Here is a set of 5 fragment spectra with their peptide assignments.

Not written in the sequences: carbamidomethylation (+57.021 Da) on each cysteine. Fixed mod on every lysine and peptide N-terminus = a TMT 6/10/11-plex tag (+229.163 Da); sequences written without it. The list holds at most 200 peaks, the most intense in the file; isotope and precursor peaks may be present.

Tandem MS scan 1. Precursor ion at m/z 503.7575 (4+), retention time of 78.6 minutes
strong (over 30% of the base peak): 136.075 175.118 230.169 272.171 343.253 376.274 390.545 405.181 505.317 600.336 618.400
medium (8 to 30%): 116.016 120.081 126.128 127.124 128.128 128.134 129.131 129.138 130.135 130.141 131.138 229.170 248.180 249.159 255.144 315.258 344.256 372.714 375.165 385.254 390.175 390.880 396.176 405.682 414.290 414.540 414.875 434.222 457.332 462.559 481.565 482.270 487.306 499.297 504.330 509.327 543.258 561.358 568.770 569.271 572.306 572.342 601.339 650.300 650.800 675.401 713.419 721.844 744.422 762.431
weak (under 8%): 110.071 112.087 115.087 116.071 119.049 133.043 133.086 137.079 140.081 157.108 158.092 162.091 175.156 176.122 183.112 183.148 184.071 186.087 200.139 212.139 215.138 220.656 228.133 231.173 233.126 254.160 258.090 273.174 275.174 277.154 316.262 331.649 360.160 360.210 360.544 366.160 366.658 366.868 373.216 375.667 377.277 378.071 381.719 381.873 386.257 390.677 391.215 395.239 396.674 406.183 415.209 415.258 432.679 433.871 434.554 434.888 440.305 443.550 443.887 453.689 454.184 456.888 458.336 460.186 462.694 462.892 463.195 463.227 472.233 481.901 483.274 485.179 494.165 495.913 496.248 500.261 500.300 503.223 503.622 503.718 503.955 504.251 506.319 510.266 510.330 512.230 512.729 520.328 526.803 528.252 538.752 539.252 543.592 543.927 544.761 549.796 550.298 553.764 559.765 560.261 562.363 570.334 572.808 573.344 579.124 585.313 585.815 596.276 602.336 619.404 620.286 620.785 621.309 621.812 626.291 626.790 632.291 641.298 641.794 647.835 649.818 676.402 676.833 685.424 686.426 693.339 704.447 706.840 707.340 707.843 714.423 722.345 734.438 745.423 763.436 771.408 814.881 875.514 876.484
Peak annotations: b1+ (343.253), imm(Y) (136.075), y2+ (272.171), b3+ (600.336), tag ion (230.169), y1+ (175.118), y4+ (499.297), y2-NH3+ (255.144), a1+ (315.258), reporter ion (128.134), reporter ion (126.128), reporter ion (127.124), y11++ (568.770), reporter ion (130.135), y4-NH3+ (482.270), reporter ion (129.131), reporter ion (129.138), b3+ isotope (601.339), reporter ion (131.138), b1+ isotope (344.256), y12++ (650.300), reporter ion (128.128), reporter ion (130.141), b4+ (713.419), a3+ (572.342), y3+ (385.254), y12++ isotope (650.800), y11++ isotope (569.271), y12-NH3++ (641.794), y1-NH3+ (158.092), a4+ (685.424), int. NL-CO (200.139), y12-H2O++ (641.298), y10++ (512.230), int. NL (228.133), imm(Y) isotope (137.079), y2+ isotope (273.174), y11-NH3++ (560.261), y4+ isotope (500.300), y5-NH3++ (277.154), b4+ isotope (714.423), b2+ (440.305), y11-H2O++ (559.765), imm(R-NH3) (112.087), y3+ isotope (386.257), y13++ (706.840), y4-NH3+ isotope (483.274), b5+ (876.484), a3+ isotope (573.344), a1+ isotope (316.262), y13++ isotope (707.340), int. PC (258.090), y8+ (771.408), int. AN (186.087), tag ion isotope (231.173), y5+ (570.334), imm(C(cam)) (133.043), y1-H2O+ (157.108), y13++ 2nd isotope (707.843), y9-NH3++ (454.184), y10++ isotope (512.729), y9++ (462.694), y9-H2O++ (453.689), y1+ isotope (176.122), a4+ isotope (686.426), y9++ isotope (463.195), y2-H2O+ (254.160)
Possible peptides:
- LPCIYLVDSGGANLPR with a calcium ion in place of two protons (+37.947 Da); the site is not settled, probability 90%
Precursor neutral mass: 2011.001 Da

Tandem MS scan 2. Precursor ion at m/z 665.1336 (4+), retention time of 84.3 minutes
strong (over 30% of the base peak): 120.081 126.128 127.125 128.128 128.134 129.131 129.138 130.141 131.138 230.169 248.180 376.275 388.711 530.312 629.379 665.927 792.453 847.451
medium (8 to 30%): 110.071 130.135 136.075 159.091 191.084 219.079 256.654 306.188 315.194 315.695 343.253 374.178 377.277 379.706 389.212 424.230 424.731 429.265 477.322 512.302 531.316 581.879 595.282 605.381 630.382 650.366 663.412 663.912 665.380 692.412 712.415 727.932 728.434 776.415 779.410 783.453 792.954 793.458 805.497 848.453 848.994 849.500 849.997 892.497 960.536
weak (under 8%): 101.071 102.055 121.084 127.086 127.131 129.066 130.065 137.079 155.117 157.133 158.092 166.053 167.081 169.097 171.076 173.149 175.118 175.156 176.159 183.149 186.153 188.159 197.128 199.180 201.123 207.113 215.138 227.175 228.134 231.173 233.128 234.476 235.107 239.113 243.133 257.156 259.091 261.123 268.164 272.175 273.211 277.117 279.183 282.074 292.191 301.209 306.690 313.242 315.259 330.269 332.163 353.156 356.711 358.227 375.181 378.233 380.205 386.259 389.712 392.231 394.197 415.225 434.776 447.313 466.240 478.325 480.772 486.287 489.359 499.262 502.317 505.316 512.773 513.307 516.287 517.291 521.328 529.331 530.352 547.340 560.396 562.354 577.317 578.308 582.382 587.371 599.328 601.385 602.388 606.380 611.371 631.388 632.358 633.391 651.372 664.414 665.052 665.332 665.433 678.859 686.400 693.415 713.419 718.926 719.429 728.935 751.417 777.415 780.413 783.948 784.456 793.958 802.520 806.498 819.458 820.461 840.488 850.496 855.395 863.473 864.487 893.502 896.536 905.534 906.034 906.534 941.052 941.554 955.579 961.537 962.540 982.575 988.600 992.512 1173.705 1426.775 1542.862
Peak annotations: tag ion (230.169), reporter ion (128.134), reporter ion (128.128), reporter ion (127.125), reporter ion (126.128), b4+ (629.379), y1+ (376.275), reporter ion (129.138), reporter ion (129.131), reporter ion (131.138), b3+ (530.312), reporter ion (130.141), b6+ (847.451), y9++ (792.453), y10++ (848.994), y9++ isotope (792.954), y10++ isotope (849.500), reporter ion (130.135), y2+ (477.322), imm(Y) (136.075), y4+ (692.412), y8++ (727.932), b3-H2O+ (512.302), y7++ (663.412), b6+ isotope (848.453), b5+ (776.415), y9-H2O++ (783.453), b4+ isotope (630.382), b2+ (429.265), y6++ (581.879), y7++ isotope (663.912), y3+ (605.381), y8++ isotope (728.434), b7+ (960.536), y9++ 2nd isotope (793.458), b3+ isotope (531.316), int. M[Oxidation]A (219.079), y10++ 2nd isotope (849.997), y5+ (805.497), int. EYK (650.366), b5-CH4SO+ (712.415), int. M[Oxidation]A-CO (191.084), y1+ isotope (377.277), int. EEYK (779.410), tag ion isotope (231.173), int. LE (243.133), y4+ isotope (693.415), b5+ isotope (777.415), y9-H2O++ 2nd isotope (784.456), b4-H2O+ (611.371), a3+ (502.317), b7+ isotope (961.537), int. LE-CO (215.138), y6++ isotope (582.382), b1+ (301.209), y2+ isotope (478.325), a4+ (601.385), reporter ion (127.131), y12++ isotope (941.554), y8-H2O++ isotope (719.429), y3+ isotope (606.380), y5+ isotope (806.498), y9-H2O++ isotope (783.948), int. YK (521.328), y7++ 2nd isotope (664.414), y11++ (905.534), y8-H2O++ (718.926), imm(Q) (101.071), int. M[Oxidation]AL (332.163), y8++ 2nd isotope (728.935), y11++ isotope (906.034), a6+ (819.458), imm(E) (102.055), b5-CH4SO+ isotope (713.419), y11-H2O++ (896.536), y12++ (941.052), a1+ (273.211), int. EEYK isotope (780.413), y11++ 2nd isotope (906.534), int. EYK-H2O (632.358), b3-H2O+ isotope (513.307), y10++ 3rd isotope (850.496), b7+ 2nd isotope (962.540), int. LL-CO (199.180), a6+ isotope (820.461), y3-H2O+ (587.371), y10-NH3++ (840.488), b4+ 2nd isotope (631.388), int. EE (259.091), int. TV (201.123), int. LL (227.175), int. EYK isotope (651.372), imm(Y) isotope (137.079), y9++ 3rd isotope (793.958), a4+ isotope (602.388)
Possible peptides:
- AQTVM[Oxidation]ALLEEYKLSQTK picked at isotope +1, probability 99%
PTMs: oxidation on M5; Bond coverage: 16 of 16; Precursor neutral mass: 2656.505 Da (M+1 peak); Residues whose order the peaks leave open: none

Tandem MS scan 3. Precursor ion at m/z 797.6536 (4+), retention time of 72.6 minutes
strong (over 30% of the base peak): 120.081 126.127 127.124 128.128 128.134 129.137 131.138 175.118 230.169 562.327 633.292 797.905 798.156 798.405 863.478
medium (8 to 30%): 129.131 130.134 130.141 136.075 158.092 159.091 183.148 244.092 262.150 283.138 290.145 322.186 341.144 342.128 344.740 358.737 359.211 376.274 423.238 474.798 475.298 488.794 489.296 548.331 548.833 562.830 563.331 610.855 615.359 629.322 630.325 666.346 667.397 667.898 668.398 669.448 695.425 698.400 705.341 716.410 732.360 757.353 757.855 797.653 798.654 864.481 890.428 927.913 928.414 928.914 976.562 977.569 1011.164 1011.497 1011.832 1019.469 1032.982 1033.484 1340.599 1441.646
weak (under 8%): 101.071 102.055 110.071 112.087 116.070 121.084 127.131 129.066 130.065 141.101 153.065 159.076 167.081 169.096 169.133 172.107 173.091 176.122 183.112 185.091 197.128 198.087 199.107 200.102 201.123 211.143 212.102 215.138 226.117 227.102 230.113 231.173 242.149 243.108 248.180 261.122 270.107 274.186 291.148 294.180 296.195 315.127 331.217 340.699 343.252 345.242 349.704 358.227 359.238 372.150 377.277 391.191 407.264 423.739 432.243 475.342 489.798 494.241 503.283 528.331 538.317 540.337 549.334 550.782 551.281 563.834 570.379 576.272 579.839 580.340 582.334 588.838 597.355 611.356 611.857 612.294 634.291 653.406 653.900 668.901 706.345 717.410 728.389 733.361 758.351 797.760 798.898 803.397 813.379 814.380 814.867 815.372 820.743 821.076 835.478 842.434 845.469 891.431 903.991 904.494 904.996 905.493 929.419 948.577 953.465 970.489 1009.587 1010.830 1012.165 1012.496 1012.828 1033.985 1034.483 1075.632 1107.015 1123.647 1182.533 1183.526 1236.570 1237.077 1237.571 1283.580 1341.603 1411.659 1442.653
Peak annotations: prec++++ isotope (797.905), y1+ (175.118), imm(F) (120.081), prec++++ 3rd isotope (798.405), prec++++ 2nd isotope (798.156), b5++ (562.327), tag ion (230.169), reporter ion (126.127), reporter ion (128.134), reporter ion (127.124), reporter ion (129.137), reporter ion (128.128), reporter ion (131.138), b4++ (488.794), imm(Y) (136.075), y2+ (290.145), b5++ isotope (562.830), prec++++ (797.653), reporter ion (129.131), reporter ion (130.141), reporter ion (130.134), y15++ isotope (928.414), y17++ isotope (1033.484), y15++ (927.913), b7++ isotope (667.898), b4++ isotope (489.296), y5+ (629.322), b7++ (667.397), b2++ (358.737), b7++ 2nd isotope (668.398), b5++ 2nd isotope (563.331), y17++ (1032.982), y15++ 2nd isotope (928.914), y11++ (666.346), b1+ (359.211), b6++ (610.855), y1-NH3+ (158.092), y5+ isotope (630.325), y17++ 2nd isotope (1033.985), b7++ 3rd isotope (668.901), y20++ isotope (1237.077), b5+ (1123.647), y8+ (970.489), b2++ isotope (359.238), y13++ isotope (815.372), imm(Q) (101.071), y15++ 3rd isotope (929.419), y20++ 2nd isotope (1237.571), y17++ 3rd isotope (1034.483), imm(R-NH3) (112.087), b6++ isotope (611.356), y1+ isotope (176.122), imm(F) isotope (121.084), a1+ (331.217), tag ion isotope (231.173), y13++ (814.867), b3++ (407.264), y7+ (842.434), imm(E) (102.055), b4++ 2nd isotope (489.798), b5++ 3rd isotope (563.834), b6++ 2nd isotope (611.857), y2+ isotope (291.148), y6+ (728.389), y8-NH3+ (953.465), reporter ion (127.131), y20++ (1236.570), y5-NH3+ (612.294)
Possible peptides:
- EKPYFPIPEDCTFIQNVPLEDR with a sodium ion in place of a proton (+21.982 Da); the site is not settled, probability 90%
Precursor neutral mass: 3186.585 Da

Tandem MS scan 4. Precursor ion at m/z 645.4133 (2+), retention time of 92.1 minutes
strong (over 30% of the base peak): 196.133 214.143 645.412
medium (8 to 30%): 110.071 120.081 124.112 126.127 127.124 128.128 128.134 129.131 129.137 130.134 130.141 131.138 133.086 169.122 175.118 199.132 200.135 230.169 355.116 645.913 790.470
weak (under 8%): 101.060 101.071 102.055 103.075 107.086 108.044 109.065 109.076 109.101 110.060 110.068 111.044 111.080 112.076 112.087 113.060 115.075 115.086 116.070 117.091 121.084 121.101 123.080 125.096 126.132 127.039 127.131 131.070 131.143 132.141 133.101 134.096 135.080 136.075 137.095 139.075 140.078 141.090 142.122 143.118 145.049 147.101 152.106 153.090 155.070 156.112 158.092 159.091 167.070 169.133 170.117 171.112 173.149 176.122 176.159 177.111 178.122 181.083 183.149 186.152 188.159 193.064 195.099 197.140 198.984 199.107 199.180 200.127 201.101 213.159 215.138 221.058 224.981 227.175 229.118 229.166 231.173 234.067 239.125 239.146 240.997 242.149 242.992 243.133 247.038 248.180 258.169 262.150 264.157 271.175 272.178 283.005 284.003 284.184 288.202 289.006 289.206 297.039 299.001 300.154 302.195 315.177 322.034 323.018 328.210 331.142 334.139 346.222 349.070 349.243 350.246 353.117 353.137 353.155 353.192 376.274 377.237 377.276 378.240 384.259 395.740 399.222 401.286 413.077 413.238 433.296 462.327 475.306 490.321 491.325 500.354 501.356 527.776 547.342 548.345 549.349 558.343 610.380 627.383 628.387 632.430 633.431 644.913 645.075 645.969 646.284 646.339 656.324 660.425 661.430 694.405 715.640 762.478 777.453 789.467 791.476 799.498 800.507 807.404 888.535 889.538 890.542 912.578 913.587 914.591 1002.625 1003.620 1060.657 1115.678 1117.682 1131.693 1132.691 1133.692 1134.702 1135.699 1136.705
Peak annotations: prec++ isotope (645.412), prec++ 2nd isotope (645.913), tag ion (230.169), y1+ (175.118), reporter ion (129.137), reporter ion (128.134), reporter ion (131.138), reporter ion (129.131), reporter ion (128.128), reporter ion (127.124), reporter ion (126.127), reporter ion (130.134), reporter ion (130.141), imm(F) (120.081), b5+ isotope (790.470), b6+ isotope (889.538), b5+ (789.467), b1+ (377.237), y8+ isotope (913.587), tag ion isotope (231.173), y1-NH3+ (158.092), b3+ (547.342), a1+ (349.243), b2+ (490.321), b4+ (660.425), y4+ isotope (501.356), b4+ isotope (661.430), reporter ion (127.131), y2-NH3+ (271.175), b3+ isotope (548.345), y4+ (500.354), y7+ isotope (800.507), b6+ (888.535), prec++ (644.913), b6+ 2nd isotope (890.542), b1+ isotope (378.240), imm(E) (102.055), imm(R-NH3) (112.087), b2+ isotope (491.325), y1+ isotope (176.122), y8+ (912.578), a4+ (632.430), reporter ion isotope (132.141), y2+ (288.202), y3-NH3+ (384.259), b5+ 2nd isotope (791.476), y8+ 2nd isotope (914.591), reporter ion (131.143), a1+ isotope (350.246), b3+ 2nd isotope (549.349), imm(F) isotope (121.084), a2+ (462.327), y7+ (799.498), y3+ (401.286), y2-NH3+ isotope (272.178), reporter ion (126.132), a4+ isotope (633.431)
Possible peptides:
- FLGIEVLLR picked at isotope +1, probability 85%
PTMs: only the fixed ones; Bond coverage: 8 of 8; Precursor neutral mass: 1288.812 Da (M+1 peak); Residues whose order the peaks leave open: none

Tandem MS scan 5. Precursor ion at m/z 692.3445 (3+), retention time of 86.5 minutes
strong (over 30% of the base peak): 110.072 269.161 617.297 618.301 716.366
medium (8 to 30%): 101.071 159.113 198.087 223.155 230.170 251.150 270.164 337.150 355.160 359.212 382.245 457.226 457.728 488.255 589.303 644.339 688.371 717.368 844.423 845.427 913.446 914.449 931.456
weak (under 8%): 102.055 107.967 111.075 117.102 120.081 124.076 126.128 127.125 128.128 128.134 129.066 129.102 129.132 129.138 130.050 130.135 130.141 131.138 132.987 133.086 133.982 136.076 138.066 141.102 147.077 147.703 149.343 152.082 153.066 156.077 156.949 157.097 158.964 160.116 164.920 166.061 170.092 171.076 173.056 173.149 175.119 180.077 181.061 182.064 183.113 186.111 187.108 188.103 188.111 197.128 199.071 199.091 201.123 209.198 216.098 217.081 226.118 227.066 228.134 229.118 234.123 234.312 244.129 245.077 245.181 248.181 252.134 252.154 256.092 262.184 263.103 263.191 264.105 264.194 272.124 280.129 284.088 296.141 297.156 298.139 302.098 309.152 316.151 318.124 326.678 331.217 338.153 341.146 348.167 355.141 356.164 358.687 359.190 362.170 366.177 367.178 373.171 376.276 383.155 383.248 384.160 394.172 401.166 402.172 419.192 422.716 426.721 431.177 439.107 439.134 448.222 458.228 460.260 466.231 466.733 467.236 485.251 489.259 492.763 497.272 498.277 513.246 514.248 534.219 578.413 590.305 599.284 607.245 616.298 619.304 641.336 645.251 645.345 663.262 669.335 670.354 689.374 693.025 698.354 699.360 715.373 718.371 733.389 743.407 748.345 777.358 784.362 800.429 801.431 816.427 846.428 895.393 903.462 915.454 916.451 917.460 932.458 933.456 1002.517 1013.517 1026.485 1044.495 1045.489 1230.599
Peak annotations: b3+ (617.297), y2+ (269.161), b4+ (716.366), imm(H) (110.072), b3+ isotope (618.301), b6-H2O+ (913.446), y2-H2O+ (251.150), int. QS-H2O (198.087), b5+ (844.423), b4+ isotope (717.368), b2+ (488.255), int. SV-CO (159.113), b6-H2O+ isotope (914.449), a3+ (589.303), y3+ (382.245), b6+ (931.456), b1+ (359.212), imm(Q) (101.071), a4+ (688.371), y5+ (644.339), tag ion (230.170), y2+ isotope (270.164), b5+ isotope (845.427), int. ED-H2O (227.066), b6-H2O+ 2nd isotope (915.454), imm(E) (102.055), imm(F) (120.081), reporter ion (128.134), reporter ion (129.138), b6+ isotope (932.458), int. GV-CO (129.102), int. DGV (272.124), int. SV (187.108), y7+ (800.429), reporter ion (131.138), reporter ion (127.125), y4+ (497.272), reporter ion (128.128), reporter ion (126.128), int. EDG (302.098), b2+ isotope (489.259), int. FD (263.103), reporter ion (129.132), int. FDIH (513.246), int. DGVF (419.192), b4+ 2nd isotope (718.371), int. DIH (366.177), int. EV-CO (201.123), a4+ isotope (689.374), b3+ 2nd isotope (619.304), reporter ion (130.141), y2-H2O+ isotope (252.154), int. EV (229.118), reporter ion (130.135), a5+ (816.427), y5+ isotope (645.345), imm(H) isotope (111.075), int. VEDG (401.166), a2+ (460.260), y9+ (1044.495), y7+ isotope (801.431), a3+ isotope (590.305), int. QS (216.098), b6-H2O+ 3rd isotope (916.451), int. ED (245.077), a6+ (903.462), b4-H2O+ (698.354), a1+ (331.217), int. EDG-H2O (284.088), b3-H2O+ (599.284), int. VFD (362.170), int. GV (157.097), y3+ isotope (383.248), b5+ 2nd isotope (846.428), y9+ isotope (1045.489), int. SVE-H2O (298.139), int. DG (173.056), int. QS-H2O isotope (199.091), int. SVED (431.177), y9-H2O+ (1026.485), y4+ isotope (498.277), y11+ (1230.599), int. VQ (228.134), b6+ 2nd isotope (933.456), int. ED-CO (217.081), int. DIH isotope (367.178), int. FDIH isotope (514.248), int. QS-CO (188.103), int. SVE (316.151), int. VEDG isotope (402.172), int. FD isotope (264.105), y6+ (743.407), int. SV isotope (188.111), int. SV-CO isotope (160.116), b4-H2O+ isotope (699.360)
Possible peptides:
- EEEVQSVEDGVFDIHL picked at isotope +1, probability 99%
PTMs: only the fixed ones; Bond coverage: 13 of 15; Precursor neutral mass: 2074.012 Da (M+1 peak); Residues whose order the peaks leave open: E8-D9, H15-L16

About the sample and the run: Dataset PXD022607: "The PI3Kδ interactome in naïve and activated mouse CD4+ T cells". The sample was taken from Mus musculus. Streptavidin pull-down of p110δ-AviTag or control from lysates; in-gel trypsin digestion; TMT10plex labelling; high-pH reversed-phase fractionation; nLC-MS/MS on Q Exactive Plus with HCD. Sample conditions: material: CD4+ T cell blasts; extract: streptavidin affinity purification; mixed: p110δ-AviTag vs control pull-down, unstimulated vs TCR-stimulated. Peptides were produced with trypsin as the protease. Note that the data were acquired on Q Exactive Plus with HCD fragmentation.